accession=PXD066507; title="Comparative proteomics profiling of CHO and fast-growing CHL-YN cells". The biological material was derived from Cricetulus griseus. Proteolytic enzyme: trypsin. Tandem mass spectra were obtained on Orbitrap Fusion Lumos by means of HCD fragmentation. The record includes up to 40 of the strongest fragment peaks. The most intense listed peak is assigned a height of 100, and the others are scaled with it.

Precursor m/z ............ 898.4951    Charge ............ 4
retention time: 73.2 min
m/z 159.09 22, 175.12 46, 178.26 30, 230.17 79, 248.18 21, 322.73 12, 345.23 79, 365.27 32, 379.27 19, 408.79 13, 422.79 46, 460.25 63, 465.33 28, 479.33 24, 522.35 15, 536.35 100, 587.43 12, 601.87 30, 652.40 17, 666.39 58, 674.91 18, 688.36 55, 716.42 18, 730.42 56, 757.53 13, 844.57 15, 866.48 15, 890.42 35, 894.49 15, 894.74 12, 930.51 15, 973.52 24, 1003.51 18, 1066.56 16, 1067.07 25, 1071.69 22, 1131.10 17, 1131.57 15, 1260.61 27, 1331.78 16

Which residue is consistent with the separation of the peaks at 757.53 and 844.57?
Taking the difference yields 87.04, in agreement with serine (S), residue mass 87.03.

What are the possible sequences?
1. (tmt)-K(tmt)GISLNMEQWSQLK(tmt)EQISDIDDAVR, probability 0.99

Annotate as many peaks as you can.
{"imm W": 159.09, "y1": 175.12, "whole tag": 230.17, "b2++": 322.73, "y3": 345.23, "b3++": 379.27, "b4++": 422.79, "y4": 460.25, "b5++": 479.33, "b6++": 536.35, "b1": 587.43, "b7++": 601.87, "b8++": 666.39, "y6": 688.36, "b9++": 730.42, "b3": 757.53, "b4": 844.57, "y8": 890.42, "y15++": 973.52, "y9": 1003.51, "y16++": 1066.56, "y16++ isotope": 1067.07, "b6": 1071.69, "y10": 1131.57, "y11": 1260.61, "b8": 1331.78}

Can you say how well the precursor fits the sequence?
The expected m/z is 898.4918, making the error +3.6 ppm.

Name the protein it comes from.
Activated RNA polymerase II transcriptional coactivator p15 (Sub1, A0A8C2LFM7), residues 101 to 125 (not unique: other genes encoding it, 1).